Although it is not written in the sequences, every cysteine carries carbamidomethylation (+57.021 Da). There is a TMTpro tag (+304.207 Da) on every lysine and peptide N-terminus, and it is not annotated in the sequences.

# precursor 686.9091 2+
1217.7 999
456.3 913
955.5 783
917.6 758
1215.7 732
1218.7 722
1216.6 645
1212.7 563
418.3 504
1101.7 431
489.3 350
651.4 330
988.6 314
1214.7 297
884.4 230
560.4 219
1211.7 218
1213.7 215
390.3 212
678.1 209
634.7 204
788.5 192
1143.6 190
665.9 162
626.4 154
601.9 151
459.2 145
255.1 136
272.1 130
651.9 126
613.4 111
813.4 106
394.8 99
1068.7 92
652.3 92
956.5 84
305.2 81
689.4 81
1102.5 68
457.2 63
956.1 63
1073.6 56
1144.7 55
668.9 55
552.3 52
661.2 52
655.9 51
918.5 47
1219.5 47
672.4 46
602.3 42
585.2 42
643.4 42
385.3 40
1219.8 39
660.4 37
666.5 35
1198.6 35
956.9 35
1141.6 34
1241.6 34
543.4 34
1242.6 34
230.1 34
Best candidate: LAAEVEAIPR
Match confidence: firm, 99%
Modified residues: only the fixed ones; Elemental formula: C55[13C]7H106N14[15N]2O18; Theoretical neutral mass: 1371.8047 Da; Error: -0.7 ppm; Share of listed intensity explained: 46%; Bonds covered: 9 of 9; From protein: Polyribonucleotide nucleotidyltransferase (pnp, A0ABY3WHJ1); Species: Streptomyces formicae; Measured neutral mass: 1371.804 Da; Specificity: one end was not made by the enzyme; Stretches of unproven order: none
Peak identities:
456.3,y4
955.5,y9
917.6,b6
418.3,b1
1101.7,b8
489.3,b2
988.6,b7
884.4,y8
560.4,b3
390.3,a1
678.1,prec-H2O^2+
788.5,b5
255.1,y2-NH3
272.1,y2
813.4,y7
689.4,b4
1102.5,b8 13C
457.2,y4 13C
1073.6,a8
918.5,b6 13C
672.4,b4-NH3
585.2,y5
385.3,y3
666.5,y6-H2O
1198.6,b9

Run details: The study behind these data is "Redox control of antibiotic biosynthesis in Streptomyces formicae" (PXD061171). Sample species: Streptomyces formicae. Digested with trypsin. Instrument used: Orbitrap Eclipse. Fragmentation used: CID. Low-resolution MS/MS; allow 0.5 m/z on fragment masses.